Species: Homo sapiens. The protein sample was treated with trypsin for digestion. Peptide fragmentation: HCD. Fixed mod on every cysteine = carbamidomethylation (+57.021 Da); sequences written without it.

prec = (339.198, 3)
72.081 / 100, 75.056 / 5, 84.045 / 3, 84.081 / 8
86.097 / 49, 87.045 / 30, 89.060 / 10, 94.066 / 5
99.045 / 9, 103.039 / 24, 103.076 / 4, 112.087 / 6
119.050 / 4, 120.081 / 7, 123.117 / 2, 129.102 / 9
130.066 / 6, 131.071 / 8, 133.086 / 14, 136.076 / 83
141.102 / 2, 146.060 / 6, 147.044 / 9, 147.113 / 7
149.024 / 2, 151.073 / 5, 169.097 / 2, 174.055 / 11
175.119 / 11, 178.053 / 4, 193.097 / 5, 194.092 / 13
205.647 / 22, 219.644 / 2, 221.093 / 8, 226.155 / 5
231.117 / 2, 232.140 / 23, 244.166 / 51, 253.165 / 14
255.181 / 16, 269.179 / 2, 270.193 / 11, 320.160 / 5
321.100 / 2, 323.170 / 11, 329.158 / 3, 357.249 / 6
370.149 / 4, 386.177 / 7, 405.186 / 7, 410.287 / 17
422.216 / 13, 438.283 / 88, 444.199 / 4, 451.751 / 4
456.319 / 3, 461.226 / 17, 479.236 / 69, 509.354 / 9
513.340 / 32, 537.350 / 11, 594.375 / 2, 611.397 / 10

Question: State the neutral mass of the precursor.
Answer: The calculation (m/z − 1.00728) × 3 returns 1014.572 Da.

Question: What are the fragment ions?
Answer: y1 175.119; y2 232.140; y3 422.216; y4 479.236; y8 2+ 451.751; b2 270.193; b4 438.283; b4 2+ 219.644; b5 537.350; b5 2+ 269.179; b6 594.375; y3-NH3 405.186; y4-H2O 461.226; b2-NH3 253.165; a4 410.287; a5 509.354; PA-CO internal 141.102; PA internal 169.097; imm. V 72.081; imm. L/I 86.097; imm. R-NH3 112.087

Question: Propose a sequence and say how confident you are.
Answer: IRPAVGW[Trp->Kynurenin]GR, fairly high